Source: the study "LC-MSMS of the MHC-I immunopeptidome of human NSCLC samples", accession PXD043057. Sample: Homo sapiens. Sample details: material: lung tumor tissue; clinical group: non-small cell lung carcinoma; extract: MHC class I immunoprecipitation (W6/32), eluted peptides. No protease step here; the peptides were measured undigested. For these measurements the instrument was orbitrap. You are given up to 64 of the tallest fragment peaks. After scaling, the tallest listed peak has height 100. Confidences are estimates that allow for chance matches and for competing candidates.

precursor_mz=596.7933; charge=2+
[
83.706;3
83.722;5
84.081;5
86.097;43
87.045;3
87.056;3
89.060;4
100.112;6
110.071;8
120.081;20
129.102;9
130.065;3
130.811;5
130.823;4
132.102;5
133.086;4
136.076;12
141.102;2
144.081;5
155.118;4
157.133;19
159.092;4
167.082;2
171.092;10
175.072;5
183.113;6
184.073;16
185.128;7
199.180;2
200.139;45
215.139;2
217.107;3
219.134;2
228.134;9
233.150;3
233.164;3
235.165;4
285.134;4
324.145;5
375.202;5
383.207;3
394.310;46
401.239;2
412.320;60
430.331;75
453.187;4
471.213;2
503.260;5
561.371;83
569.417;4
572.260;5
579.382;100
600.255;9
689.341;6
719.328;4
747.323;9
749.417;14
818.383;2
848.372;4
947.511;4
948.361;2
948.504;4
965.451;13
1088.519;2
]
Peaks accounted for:
219.134 → y2 +TV
503.260 → y4 +HF
689.341 → y5 +W
818.383 → y6 +E
965.451 → y7 +F
228.134 → b2 +NL
375.202 → b3 +F
87.056 → a1
200.139 → a2
453.187 → internal EWH
471.213 → internal WHF
572.260 → internal WHFT
600.255 → internal FEWH
86.097 → imm. L/I
110.071 → imm. H
120.081 → imm. F
159.092 → imm. W
Top candidate: NLFEWHFTV - confident
PTMs: none
Elemental formula: C59H77N13O14
Precursor error: +0.6 ppm
Intensity explained: 24%
Bond coverage: 5 of 8
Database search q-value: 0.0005
Source protein: Ubiquitin-conjugating enzyme E2 J1 (UBE2J1, Q9Y385)
Protein's organism: Homo sapiens
Measured neutral mass: 1191.572 Da
Order not shown by the fragments: N1-L2, H6-F7, T8-V9